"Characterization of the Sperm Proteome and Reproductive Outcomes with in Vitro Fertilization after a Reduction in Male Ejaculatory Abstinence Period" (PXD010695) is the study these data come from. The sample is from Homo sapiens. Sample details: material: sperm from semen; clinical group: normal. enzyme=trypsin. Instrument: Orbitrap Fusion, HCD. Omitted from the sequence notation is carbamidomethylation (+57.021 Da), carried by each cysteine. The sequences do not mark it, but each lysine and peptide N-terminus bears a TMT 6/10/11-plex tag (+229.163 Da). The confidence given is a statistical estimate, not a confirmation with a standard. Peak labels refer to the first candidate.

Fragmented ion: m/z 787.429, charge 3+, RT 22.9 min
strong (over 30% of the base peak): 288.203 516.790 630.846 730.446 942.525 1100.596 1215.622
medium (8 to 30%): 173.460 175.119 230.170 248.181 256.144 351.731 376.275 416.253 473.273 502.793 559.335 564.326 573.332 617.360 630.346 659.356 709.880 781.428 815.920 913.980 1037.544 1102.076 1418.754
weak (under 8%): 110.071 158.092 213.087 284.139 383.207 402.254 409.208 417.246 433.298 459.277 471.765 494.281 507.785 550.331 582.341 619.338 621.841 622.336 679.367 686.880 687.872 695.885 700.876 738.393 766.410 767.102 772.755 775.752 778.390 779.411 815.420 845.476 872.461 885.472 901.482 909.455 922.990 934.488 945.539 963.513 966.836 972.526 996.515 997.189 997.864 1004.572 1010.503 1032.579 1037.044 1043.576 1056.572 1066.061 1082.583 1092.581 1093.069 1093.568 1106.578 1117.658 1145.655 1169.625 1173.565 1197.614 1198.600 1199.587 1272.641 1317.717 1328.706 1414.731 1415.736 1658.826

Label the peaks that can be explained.
y1-NH3	158.09
y1	175.12
internal PD	213.09
tag ion	230.17
y2	288.20
b2²⁺	351.73
b3²⁺	416.25
y3	417.25
y8²⁺	471.77
b4²⁺	473.27
b5-H2O²⁺	507.79
b5²⁺	516.79
b6-H2O²⁺	564.33
b6²⁺	573.33
y5	617.36
b7-H2O²⁺	621.84
b7-NH3²⁺	622.34
b7²⁺	630.85
b8²⁺	659.36
b9-H2O²⁺	700.88
b9²⁺	709.88
y6	730.45
precursor-H2O³⁺	781.43
b11²⁺	815.92
y7	845.48
b12²⁺	872.46
b13-H2O²⁺	913.98
b13²⁺	922.99
y8	942.53
b4	945.54
b14-H2O²⁺	963.51
b14²⁺	972.53
a5	1004.57
b5	1032.58
b15²⁺	1037.04
b15²⁺ isotope	1037.54
y9	1043.58
y10-H2O	1082.58
y10	1100.60
a6	1117.66
b6	1145.66
y11-H2O	1197.61
y11-NH3	1198.60
y11	1215.62
b8	1317.72
y12	1328.71
y13	1415.74
b9	1418.75
y15	1658.83

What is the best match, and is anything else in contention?
- KDENSIN(deam)GTPDITVEIR - almost certain

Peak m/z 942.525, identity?
At m/z 942.525 the ion is y8, which denotes the last 8 residues (PDITVEIR), charge 1+.

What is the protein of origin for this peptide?
Glycogen debranching enzyme (AGL, P35573), residues 791 to 807.

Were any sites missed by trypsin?
Missed sites: 1, after K1.